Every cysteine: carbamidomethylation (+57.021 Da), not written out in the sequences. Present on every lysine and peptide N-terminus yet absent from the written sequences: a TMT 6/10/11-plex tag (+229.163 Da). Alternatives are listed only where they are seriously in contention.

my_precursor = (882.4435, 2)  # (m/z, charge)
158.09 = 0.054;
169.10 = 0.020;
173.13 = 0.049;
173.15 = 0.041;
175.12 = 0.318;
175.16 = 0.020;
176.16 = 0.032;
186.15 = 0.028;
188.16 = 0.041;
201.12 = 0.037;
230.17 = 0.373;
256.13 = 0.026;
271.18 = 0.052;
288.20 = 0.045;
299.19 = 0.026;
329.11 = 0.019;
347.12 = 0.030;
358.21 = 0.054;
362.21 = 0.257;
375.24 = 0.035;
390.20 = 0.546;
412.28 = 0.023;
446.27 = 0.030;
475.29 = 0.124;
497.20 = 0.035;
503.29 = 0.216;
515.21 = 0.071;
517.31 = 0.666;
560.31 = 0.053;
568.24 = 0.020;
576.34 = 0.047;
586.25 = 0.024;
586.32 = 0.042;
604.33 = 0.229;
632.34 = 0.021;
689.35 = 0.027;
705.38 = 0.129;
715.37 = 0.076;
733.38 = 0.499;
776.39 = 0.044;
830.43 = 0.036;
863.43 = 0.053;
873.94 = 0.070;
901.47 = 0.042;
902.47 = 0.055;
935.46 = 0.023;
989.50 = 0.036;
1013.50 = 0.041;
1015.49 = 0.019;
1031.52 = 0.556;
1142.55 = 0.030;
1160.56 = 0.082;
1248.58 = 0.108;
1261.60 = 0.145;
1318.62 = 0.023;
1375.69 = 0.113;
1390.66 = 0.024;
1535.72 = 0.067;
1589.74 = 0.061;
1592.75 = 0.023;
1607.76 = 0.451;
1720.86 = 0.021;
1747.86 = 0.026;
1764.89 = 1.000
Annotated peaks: 517.31 [y5], 1031.52 [y11], 390.20 [b1], 733.38 [b4], 230.17 [intact tag], 175.12 [y1], 362.21 [a1], 604.33 [b3], 503.29 [b2], 1261.60 [y13], 705.38 [a4], 475.29 [a2], 1160.56 [y12], 715.37 [b4-H2O], 515.21 [PASGSD internal], 158.09 [y1-NH3], 358.21 [y3-NH3], 863.43 [y9], 271.18 [y2-NH3], 173.13 [SI-CO internal], 576.34 [a3], 288.20 [y2], 776.39 [y8], 901.47 [b6], 586.32 [b3-H2O], 1013.50 [y11-H2O], 201.12 [SI internal], 830.43 [b5], 375.24 [y3], 446.27 [y4], 347.12 [SGSD internal], 1142.55 [y12-H2O], 256.13 [PAS internal], 1318.62 [b11], 632.34 [y6], 169.10 [PA internal]
Peptide matches:
1) CLTEPASGSDAASIR - 99%
Chemical formula: C69[13C]4H123N20[15N]O27S; Explained intensity: 67%; Protein: Complex I assembly factor ACAD9, mitochondrial (ACAD9, Q9H845); Protein positions: 179-193; Taxon: Homo sapiens; Observed mass: 1762.872 Da

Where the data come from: The sample is from Homo sapiens. Sample details: strain: iPSC line with NKX2-1 GFP and SFTPC tdTomato reporters; material: iPSC-derived alveolar epithelial type 2 cells; genotype: doxycycline-inducible KRAS G12D in AAVS1; extract: whole proteome; tmt mix: doxycycline vs vehicle. Enzyme: trypsin. Data were collected on Q Exactive HF-X. Fragments with a clear isotope pattern were recalculated as singly charged ions.